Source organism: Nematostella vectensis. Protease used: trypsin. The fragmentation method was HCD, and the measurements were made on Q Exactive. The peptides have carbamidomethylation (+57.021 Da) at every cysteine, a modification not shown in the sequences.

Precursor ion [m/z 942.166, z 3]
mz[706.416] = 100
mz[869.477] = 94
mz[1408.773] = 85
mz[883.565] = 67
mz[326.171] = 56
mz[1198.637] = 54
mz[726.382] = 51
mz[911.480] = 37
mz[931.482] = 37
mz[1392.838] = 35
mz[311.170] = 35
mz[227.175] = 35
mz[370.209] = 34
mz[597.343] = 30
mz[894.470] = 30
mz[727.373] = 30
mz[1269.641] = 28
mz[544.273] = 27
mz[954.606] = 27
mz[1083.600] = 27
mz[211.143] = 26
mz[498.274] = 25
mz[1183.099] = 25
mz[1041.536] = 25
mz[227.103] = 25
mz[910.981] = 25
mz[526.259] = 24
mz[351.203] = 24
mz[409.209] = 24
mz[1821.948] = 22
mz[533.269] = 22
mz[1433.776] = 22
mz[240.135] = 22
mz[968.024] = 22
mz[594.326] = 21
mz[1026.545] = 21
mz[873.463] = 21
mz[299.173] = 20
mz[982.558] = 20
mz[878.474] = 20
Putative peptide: VAQSGTPGPVFVEFPIDTLYPYSLVK (probable, 90%)
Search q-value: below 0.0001
Measured neutral mass: 2823.476 Da
Order not shown by the fragments: V1-Q3, S4-T6, P7-V10, V12-E13, P15-I16, P21-K26
Peaks accounted for:
706.42,y6
869.48,y7
982.56,y8
1083.60,y9
1198.64,y10
1408.77,y12
299.17,b3
544.27,b6
894.47,b10
1041.54,b11
1269.64,b13
526.26,b6-H2O
211.14,int. PI
326.17,int. PID
351.20,int. PGPV
498.27,int. PGPVF
597.34,int. PGPVFV